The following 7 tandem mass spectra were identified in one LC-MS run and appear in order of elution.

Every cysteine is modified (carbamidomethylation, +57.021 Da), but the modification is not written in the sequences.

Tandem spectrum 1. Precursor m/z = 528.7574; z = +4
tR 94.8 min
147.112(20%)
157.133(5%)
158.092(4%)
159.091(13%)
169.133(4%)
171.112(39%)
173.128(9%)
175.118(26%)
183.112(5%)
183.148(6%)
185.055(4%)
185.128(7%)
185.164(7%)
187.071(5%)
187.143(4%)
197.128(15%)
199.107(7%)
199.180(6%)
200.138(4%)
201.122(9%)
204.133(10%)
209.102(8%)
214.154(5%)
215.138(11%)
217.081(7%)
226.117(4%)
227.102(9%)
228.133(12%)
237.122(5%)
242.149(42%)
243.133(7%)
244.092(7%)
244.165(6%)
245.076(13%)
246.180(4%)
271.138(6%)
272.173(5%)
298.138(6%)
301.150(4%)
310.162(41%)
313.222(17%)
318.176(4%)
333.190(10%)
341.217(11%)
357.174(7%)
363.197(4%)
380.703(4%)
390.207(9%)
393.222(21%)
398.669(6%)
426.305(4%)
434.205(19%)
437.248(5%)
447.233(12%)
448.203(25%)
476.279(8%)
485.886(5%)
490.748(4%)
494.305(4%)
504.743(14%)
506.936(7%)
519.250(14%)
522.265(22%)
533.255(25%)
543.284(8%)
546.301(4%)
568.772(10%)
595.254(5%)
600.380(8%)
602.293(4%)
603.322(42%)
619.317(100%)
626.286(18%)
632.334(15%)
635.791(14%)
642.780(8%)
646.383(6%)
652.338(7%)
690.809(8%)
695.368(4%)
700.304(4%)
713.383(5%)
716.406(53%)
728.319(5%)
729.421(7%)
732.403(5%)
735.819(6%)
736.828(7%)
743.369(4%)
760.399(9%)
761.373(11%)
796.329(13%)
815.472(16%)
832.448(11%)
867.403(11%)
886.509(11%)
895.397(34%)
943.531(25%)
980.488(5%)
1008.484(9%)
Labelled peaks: 175.12 -> y1; 393.22 -> y3; 522.27 -> y4; 619.32 -> y5; 310.16 -> y5++; 732.40 -> y6; 209.10 -> b2; 595.25 -> b5; 796.33 -> b8; 398.67 -> b8++; 895.40 -> b9; 448.20 -> b9++; 1008.48 -> b10; 504.74 -> b10++; 533.26 -> b11++; 568.77 -> b12++; 626.29 -> b13++; 690.81 -> b14++; 158.09 -> y1-NH3; 602.29 -> y5-NH3; 867.40 -> a9; 980.49 -> a10; 244.09 -> GAD internal; 298.14 -> PEA internal; 301.15 -> GSGV internal; 357.17 -> IGAD internal
Candidate: AHDRDGSGVIGADELPEAFR
Estimated confidence: 0.99
Mods: none
Likely also present: LGAVLGVNWK, 2+, precursor 528.81. Ions: 147.11 -> y1; 171.11 -> b2; 242.15 -> b3; 333.19 -> y2; 341.22 -> b4; 447.23 -> y3; 546.30 -> y4; 603.32 -> y5; 716.41 -> y6; 815.47 -> y7; 886.51 -> y8; 943.53 -> y9

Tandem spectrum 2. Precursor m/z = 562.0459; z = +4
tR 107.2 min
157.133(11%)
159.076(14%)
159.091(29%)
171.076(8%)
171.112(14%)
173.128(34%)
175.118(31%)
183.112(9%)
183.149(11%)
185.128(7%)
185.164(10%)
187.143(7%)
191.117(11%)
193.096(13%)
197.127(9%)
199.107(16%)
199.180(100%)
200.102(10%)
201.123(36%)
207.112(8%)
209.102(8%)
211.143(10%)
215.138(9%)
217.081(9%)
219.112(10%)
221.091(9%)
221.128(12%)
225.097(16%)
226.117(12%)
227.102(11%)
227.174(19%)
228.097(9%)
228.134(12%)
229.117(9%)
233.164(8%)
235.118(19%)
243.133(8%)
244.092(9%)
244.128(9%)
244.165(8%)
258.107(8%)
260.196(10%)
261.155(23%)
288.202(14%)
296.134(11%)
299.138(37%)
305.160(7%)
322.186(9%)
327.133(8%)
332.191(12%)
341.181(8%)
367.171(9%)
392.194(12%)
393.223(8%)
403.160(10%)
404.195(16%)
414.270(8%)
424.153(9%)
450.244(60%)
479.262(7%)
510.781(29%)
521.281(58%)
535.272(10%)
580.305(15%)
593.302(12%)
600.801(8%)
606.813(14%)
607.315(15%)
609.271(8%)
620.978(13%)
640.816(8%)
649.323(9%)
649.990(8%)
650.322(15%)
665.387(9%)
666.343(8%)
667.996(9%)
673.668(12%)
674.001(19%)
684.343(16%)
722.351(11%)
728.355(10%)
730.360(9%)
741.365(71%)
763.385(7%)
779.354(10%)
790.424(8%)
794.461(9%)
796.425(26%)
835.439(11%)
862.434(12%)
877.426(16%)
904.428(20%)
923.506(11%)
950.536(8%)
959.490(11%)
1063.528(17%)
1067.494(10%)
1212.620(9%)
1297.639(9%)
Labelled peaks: 261.16 -> y2; 332.19 -> y3; 479.26 -> y4; 593.30 -> y5; 730.36 -> y6; 244.13 -> y6+++; 877.43 -> y7; 1063.53 -> y9; 600.80 -> y10++; 1297.64 -> y11; 649.32 -> y11++; 862.43 -> y15++; 620.98 -> y16+++; 649.99 -> y17+++; 673.67 -> y18+++; 227.17 -> b2; 835.44 -> b8; 640.82 -> y11-NH3++; 199.18 -> a2; 296.13 -> ASH internal; 367.17 -> ASHA internal; 650.32 -> y17+++ M+1; 674.00 -> y18+++ M+1
Candidate: LIASHAQNLPHSVFHNFANK
Estimated confidence: 0.99
Mods: none
Likely also present: ASSIEQYYGYAGAFR, 3+, precursor 561.60. Ions: 159.08 -> b2; 175.12 -> y1; 322.19 -> y2; 393.22 -> y3; 450.24 -> y4; 521.28 -> y5; 684.34 -> y6; 741.37 -> y7; 779.35 -> b7; 904.43 -> y8; 1067.49 -> y9

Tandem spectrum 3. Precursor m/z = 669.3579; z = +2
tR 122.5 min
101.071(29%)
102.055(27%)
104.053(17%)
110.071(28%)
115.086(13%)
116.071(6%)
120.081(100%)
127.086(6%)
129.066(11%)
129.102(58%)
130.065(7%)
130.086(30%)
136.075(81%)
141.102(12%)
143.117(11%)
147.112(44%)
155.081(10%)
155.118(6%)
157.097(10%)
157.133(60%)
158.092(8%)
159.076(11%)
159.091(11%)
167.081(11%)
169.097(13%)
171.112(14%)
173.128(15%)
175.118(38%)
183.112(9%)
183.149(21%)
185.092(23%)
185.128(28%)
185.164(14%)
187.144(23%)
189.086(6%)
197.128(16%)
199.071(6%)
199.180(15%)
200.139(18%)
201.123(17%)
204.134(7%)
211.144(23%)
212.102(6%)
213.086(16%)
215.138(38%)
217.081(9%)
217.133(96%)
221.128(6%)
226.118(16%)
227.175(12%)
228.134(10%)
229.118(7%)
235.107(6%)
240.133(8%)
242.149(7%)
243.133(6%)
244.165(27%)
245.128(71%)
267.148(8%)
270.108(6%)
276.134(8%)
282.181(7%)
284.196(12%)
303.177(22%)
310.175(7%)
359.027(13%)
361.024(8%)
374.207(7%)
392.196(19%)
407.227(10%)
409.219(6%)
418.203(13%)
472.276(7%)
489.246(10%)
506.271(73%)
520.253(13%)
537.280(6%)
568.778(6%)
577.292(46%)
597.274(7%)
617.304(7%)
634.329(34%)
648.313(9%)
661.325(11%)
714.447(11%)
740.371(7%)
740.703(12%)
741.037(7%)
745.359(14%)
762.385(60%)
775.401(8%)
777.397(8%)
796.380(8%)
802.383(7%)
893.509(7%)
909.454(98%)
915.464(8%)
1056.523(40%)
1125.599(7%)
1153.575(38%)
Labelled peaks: 175.12 -> y1; 409.22 -> y3; 506.27 -> y4; 634.33 -> y5; 762.39 -> y6; 909.45 -> y7; 1056.52 -> y8; 1153.58 -> y9; 577.29 -> y9++; 185.13 -> b2; 282.18 -> b3; 158.09 -> y1-NH3; 392.20 -> y3-NH3; 489.25 -> y4-NH3; 617.30 -> y5-NH3; 745.36 -> y6-NH3; 520.25 -> y8-NH3++; 568.78 -> y9-NH3++; 157.13 -> a2; 648.31 -> PFFQQ internal; 101.07 -> imm(Q); 120.08 -> imm(F)
Candidate: ALPFFQQPSFR
Estimated confidence: 0.90
Mods: none

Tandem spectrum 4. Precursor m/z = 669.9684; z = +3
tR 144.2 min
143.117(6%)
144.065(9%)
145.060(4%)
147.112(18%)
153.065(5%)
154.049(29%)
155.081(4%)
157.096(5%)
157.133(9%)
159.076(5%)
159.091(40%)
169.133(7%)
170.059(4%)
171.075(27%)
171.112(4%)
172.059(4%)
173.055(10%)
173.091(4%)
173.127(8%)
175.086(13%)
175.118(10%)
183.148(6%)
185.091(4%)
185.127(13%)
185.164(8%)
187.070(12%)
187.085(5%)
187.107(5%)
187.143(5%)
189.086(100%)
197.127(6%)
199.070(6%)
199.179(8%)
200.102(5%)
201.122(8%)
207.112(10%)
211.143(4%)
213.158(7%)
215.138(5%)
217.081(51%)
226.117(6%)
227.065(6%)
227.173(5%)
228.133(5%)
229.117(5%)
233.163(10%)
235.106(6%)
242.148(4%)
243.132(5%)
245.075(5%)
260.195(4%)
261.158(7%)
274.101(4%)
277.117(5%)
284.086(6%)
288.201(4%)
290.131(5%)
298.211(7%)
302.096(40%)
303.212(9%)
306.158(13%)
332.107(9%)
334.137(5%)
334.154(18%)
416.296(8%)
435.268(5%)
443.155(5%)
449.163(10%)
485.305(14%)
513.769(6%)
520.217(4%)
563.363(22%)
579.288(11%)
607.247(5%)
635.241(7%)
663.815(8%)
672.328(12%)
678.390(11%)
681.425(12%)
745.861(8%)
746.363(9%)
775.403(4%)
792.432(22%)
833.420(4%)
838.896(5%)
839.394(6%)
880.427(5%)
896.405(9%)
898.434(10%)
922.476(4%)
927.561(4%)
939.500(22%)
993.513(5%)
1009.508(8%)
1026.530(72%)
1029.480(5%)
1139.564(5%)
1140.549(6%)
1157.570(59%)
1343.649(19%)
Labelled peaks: 147.11 -> y1; 303.21 -> y2; 416.30 -> y3; 563.36 -> y4; 678.39 -> y5; 792.43 -> y6; 939.50 -> y7; 1026.53 -> y8; 513.77 -> y8++; 1157.57 -> y9; 579.29 -> y9++; 1343.65 -> y10; 672.33 -> y10++; 745.86 -> y11++; 838.90 -> y13++; 896.41 -> y14++; 217.08 -> b2; 332.11 -> b3; 775.40 -> y6-NH3; 922.48 -> y7-NH3; 1009.51 -> y8-NH3; 1139.56 -> y9-H2O; 1140.55 -> y9-NH3; 663.82 -> y10-NH3++; 199.07 -> b2-H2O; 189.09 -> a2; 145.06 -> DG-CO internal; 159.08 -> GE-CO internal; 173.06 -> DG internal; 187.07 -> GE internal; 207.11 -> SF-CO internal; 227.07 -> ED-H2O internal; 233.16 -> FL-CO internal; 235.11 -> SF internal; 245.08 -> ED internal; 261.16 -> FL internal; 277.12 -> EF internal; 284.09 -> EDG-H2O internal; 302.10 -> EDG internal; 306.16 -> FW-CO internal; 334.14 -> GEF internal; 334.15 -> FW internal; 449.16 -> DGEF internal; 520.22 -> GEFW internal; 159.09 -> imm(W); 746.36 -> y11++ M+1; 839.39 -> y13++ M+1
Candidate: SEDGEFWMSFNDFLRK
Estimated confidence: 0.99
Mods: none

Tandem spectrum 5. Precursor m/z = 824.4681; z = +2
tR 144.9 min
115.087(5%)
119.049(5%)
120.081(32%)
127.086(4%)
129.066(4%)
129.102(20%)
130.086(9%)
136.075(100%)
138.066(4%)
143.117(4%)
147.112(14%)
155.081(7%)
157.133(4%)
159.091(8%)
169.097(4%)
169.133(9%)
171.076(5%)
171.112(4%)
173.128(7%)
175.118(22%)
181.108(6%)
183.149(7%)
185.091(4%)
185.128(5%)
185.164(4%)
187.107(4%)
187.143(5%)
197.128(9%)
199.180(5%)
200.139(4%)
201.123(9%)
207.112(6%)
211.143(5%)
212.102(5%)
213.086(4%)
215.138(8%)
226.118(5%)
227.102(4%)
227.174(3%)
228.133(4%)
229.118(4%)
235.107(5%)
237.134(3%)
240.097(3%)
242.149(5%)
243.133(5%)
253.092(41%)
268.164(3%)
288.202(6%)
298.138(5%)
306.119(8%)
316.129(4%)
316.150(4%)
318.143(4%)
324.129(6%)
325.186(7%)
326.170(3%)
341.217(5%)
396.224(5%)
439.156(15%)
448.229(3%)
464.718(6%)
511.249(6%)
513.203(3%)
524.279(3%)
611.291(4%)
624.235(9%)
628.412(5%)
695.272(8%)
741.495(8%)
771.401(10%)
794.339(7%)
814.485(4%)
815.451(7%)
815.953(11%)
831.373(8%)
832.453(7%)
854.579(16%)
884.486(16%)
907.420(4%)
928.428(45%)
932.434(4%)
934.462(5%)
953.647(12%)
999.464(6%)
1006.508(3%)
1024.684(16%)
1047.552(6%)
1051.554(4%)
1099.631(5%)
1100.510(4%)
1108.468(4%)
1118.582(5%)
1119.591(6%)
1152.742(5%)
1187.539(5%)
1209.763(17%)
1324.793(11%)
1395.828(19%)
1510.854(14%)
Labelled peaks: 175.12 -> y1; 288.20 -> y2; 628.41 -> y5; 741.50 -> y6; 854.58 -> y7; 953.65 -> y8; 1024.68 -> y9; 1152.74 -> y10; 1209.76 -> y11; 1324.79 -> y12; 1395.83 -> y13; 1510.85 -> y14; 253.09 -> b2; 324.13 -> b3; 439.16 -> b4; 624.24 -> b6; 695.27 -> b7; 794.34 -> b8; 907.42 -> b9; 306.12 -> b3-H2O; 815.45 -> precursor-H2O++; 815.95 -> precursor-NH3++; 341.22 -> LLN internal
Candidate: HDADGQAVLLNLLLR
Estimated confidence: 0.90
Mods: none
Likely also present: IPVQADFLYAYSTAPGYYSWR, 3+, precursor 823.40. Ions: 211.14 -> b2; 448.23 -> y3; 611.29 -> y4; 771.40 -> b7; 831.37 -> y6; 884.49 -> b8; 928.43 -> y7; 999.46 -> y8; 1047.55 -> b9; 1100.51 -> y9; 1118.58 -> b10; 1187.54 -> y10

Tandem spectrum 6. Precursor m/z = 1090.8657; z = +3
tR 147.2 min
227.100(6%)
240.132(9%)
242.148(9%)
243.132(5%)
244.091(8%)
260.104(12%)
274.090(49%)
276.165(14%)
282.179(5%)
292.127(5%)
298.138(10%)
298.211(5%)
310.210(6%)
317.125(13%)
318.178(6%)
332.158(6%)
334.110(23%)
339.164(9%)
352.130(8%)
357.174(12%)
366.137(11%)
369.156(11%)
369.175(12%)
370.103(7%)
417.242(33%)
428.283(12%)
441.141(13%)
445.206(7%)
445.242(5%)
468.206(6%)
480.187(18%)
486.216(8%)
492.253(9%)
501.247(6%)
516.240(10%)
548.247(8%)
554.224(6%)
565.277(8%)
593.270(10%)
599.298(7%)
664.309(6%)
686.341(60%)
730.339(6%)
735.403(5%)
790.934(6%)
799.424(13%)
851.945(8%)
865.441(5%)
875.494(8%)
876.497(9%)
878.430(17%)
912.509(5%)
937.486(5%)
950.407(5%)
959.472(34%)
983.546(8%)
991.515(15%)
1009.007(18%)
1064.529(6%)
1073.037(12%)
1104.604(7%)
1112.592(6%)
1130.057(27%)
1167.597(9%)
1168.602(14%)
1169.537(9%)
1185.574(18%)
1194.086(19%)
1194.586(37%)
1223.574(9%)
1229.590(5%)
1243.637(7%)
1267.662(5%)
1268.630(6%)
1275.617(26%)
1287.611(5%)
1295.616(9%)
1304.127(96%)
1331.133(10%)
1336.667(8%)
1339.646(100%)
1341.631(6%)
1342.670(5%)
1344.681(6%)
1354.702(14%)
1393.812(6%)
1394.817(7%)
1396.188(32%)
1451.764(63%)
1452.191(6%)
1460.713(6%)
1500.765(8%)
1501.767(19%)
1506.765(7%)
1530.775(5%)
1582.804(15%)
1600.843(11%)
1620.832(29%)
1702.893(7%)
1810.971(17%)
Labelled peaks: 417.24 -> y3; 735.40 -> y12++; 865.44 -> y14++; 959.47 -> y16++; 1009.01 -> y17++; 1073.04 -> y18++; 1130.06 -> y19++; 1194.09 -> y20++; 1275.62 -> y21++; 1304.13 -> y22++; 1339.65 -> y23++; 1396.19 -> y24++; 352.13 -> b3; 480.19 -> b4; 593.27 -> b5; 664.31 -> b6; 1064.53 -> y18-NH3++; 1185.57 -> y20-NH3++; 1295.62 -> y22-NH3++; 1331.13 -> y23-NH3++; 565.28 -> a5; 242.15 -> LAG internal; 292.13 -> AGY internal; 317.13 -> GMQ internal; 1194.59 -> y20++ M+1
Candidate: YGMQLAGYQNQVGMMEEQLVQLRADLER
Estimated confidence: 0.90
Mods: none

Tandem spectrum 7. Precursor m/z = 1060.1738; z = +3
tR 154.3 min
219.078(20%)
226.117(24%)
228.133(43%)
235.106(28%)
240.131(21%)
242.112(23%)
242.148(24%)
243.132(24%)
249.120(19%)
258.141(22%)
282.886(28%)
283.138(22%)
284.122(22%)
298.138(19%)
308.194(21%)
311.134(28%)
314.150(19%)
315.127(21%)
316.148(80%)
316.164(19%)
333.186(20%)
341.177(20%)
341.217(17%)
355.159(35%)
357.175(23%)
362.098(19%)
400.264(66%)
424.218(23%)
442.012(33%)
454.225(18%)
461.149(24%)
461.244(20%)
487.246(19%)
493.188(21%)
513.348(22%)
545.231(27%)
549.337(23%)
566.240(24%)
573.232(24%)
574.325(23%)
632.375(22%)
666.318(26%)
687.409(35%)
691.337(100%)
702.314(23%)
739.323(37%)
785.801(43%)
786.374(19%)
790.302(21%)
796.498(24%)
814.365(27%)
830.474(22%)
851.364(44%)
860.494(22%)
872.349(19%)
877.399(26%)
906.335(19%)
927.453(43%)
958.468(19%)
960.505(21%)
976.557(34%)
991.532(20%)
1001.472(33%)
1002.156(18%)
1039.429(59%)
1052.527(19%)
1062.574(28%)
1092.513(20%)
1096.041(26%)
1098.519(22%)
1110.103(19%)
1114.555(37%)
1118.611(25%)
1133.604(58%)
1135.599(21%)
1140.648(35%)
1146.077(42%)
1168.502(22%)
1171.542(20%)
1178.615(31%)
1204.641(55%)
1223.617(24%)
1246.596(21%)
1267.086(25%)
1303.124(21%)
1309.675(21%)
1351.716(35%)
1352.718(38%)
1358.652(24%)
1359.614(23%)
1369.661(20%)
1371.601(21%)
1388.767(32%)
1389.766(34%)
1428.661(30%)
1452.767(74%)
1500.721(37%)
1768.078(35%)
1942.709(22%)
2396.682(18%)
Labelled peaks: 400.26 -> y3; 513.35 -> y4; 860.49 -> y7; 991.53 -> y8; 1062.57 -> y9; 1133.60 -> y10; 1204.64 -> y11; 1351.72 -> y12; 1452.77 -> y13; 1052.53 -> y18++; 1096.04 -> y19++; 1223.62 -> y22++; 316.15 -> b3; 790.30 -> b8; 796.50 -> y7-CH4SO; 1140.65 -> y11-CH4SO; 1388.77 -> y13-CH4SO; 298.14 -> b3-H2O; 872.35 -> b9-NH3; 362.10 -> DMD internal; 493.19 -> SFEE internal; 1352.72 -> y12 M+1; 1389.77 -> y13-CH4SO M+1
Candidate: SLDMDGNGVVSFEEFVTFAAAMTM[Oxidation]VLPRK
Estimated confidence: 0.90
Mods: oxidation on M24

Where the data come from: The sample is from Sparus aurata. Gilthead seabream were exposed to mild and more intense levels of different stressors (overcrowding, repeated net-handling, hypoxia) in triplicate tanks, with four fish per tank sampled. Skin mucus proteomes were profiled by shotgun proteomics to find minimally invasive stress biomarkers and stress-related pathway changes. Conditions of this sample: material: skin mucus; treatment: hypoxia. Proteolytic enzyme: trypsin. The spectra were recorded on Q Exactive.